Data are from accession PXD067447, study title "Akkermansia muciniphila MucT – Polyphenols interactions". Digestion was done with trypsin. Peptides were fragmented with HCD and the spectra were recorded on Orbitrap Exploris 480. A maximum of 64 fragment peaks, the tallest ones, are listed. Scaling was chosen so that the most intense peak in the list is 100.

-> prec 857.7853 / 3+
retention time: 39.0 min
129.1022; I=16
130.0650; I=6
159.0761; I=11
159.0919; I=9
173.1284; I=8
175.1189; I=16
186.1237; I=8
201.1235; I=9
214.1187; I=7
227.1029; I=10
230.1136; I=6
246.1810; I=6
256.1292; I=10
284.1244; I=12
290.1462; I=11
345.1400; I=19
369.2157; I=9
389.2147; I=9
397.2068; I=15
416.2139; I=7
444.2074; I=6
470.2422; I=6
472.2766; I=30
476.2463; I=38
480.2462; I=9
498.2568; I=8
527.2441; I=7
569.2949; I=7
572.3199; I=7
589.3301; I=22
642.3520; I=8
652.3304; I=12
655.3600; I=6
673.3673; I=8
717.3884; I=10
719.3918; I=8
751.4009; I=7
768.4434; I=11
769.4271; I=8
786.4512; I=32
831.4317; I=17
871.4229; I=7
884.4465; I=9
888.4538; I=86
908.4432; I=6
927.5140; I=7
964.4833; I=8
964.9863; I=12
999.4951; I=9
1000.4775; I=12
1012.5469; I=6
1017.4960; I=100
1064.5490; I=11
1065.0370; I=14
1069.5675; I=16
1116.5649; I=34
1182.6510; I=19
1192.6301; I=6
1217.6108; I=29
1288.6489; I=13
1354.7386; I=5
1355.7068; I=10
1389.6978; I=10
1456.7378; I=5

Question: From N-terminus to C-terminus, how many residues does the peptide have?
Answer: 24 amino acid residues.

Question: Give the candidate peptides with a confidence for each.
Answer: GKLSWTLPEGITATVEGNQLSVDR [almost certain, 99%]

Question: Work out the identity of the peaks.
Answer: 159.0919 Imm-W; 173.1284 internal-LS-CO; 175.1189 y1+; 186.1237 b2+; 201.1235 internal-LS; 227.1029 internal-PE; 230.1136 y4-NH3++; 284.1244 internal-PEG; 290.1462 y2+; 369.2157 b4-NH3+; 389.2147 y3+; 397.2068 internal-LPEG; 476.2463 y4+; 498.2568 internal-PEGIT; 569.2949 internal-PEGITA; 572.3199 b5+; 589.3301 y5+; 642.3520 b12++; 655.3600 b6-H2O+; 673.3673 b6+; 717.3884 y6+; 719.3918 b14-H2O++; 768.4434 b7-H2O+; 769.4271 b7-NH3+; 786.4512 b7+; 831.4317 y7+; 871.4229 y8-NH3+; 884.4465 y17-H2O++; 888.4538 y8+; 1000.4775 y9-NH3+; 1012.5469 b9+; 1017.4960 y9+; 1069.5675 b10+; 1116.5649 y10+; 1182.6510 b11+; 1217.6108 y11+; 1288.6489 y12+; 1354.7386 b13+; 1389.6978 y13+
Probably co-isolated: TGADVTVLDNMVYGHAGALVDPEVK [z=3] - 159.0761 b2+; 246.1810 y2+; 345.1400 b4+; 444.2074 b5+; 472.2766 y4+; 927.5140 y9+; 1192.6301 y12+